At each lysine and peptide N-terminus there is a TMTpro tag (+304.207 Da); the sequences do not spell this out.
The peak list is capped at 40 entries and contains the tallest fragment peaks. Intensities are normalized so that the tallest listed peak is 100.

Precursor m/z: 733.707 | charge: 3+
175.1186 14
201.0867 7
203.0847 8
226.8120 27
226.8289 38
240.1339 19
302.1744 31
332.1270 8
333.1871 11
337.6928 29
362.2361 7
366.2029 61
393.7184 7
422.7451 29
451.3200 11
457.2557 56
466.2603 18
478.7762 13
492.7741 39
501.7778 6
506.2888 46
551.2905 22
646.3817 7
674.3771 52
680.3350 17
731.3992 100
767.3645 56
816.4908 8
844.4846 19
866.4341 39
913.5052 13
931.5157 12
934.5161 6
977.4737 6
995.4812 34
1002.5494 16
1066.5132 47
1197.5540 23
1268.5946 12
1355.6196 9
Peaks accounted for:
- 175.1186: y1 +R
- 333.1871: y3 +GT
- 551.2905: y5 +FA
- 680.3350: y6 +E
- 767.3645: y7 +S
- 866.4341: y8 +V
- 995.4812: y9 +E
- 1066.5132: y10 +A
- 1197.5540: y11 +M
- 1268.5946: y12 +A
- 1355.6196: y13 +S
- 362.2361: b1 +G
- 506.2888: b3 +SG
- 674.3771: b5 +PA
- 731.3992: b6 +G
- 844.4846: b7 +L
- 931.5157: b8 +S
- 1002.5494: b9 +A
- 977.4737: y9-H2O
- 913.5052: b8-H2O
- 646.3817: a5
- 816.4908: a7
- 201.0867: int. AE
- 203.0847: int. AM
- 332.1270: int. MAE
Putative peptide: GSGPAGLSAMAEVSEFAGTR - secure, 99%
Mods: only the fixed ones | Molecular formula: C87[13C]7H152N24[15N]2O32S | Calculated monoisotopic mass: 2198.0962 Da | Cleavages seen: 15 of 19 | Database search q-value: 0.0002 | Observed mass: 2198.099 Da | Order not fixed by the main ion series: S2-G3, P4-A5, F16-A17, G18-T19

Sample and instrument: Proteins were cut into peptides with trypsin. Mass spectrometer used: Orbitrap Fusion Lumos.